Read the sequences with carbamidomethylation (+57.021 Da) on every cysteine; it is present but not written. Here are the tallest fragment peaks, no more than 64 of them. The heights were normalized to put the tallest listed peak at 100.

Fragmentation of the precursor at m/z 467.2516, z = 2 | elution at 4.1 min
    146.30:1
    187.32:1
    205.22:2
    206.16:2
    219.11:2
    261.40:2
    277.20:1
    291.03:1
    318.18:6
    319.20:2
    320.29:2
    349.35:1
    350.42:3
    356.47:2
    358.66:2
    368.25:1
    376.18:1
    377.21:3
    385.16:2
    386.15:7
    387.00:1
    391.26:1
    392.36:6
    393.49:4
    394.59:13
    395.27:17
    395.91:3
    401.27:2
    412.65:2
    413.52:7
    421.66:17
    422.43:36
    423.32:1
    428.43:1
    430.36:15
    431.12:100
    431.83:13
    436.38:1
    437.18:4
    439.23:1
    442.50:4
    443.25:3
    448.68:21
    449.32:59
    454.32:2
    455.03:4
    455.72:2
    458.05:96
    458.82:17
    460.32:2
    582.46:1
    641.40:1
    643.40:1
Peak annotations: 386.15 is y6++; 437.18 is b3-NH3; 458.05 is p-H2O++
ID: R[+6.0201]ER[+6.0201]CTLS - 35%

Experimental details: Sample from Mus musculus. Digestion enzyme: trypsin. Data acquired on LTQ Orbitrap. MS2 resolution: low (0.5 m/z tolerance).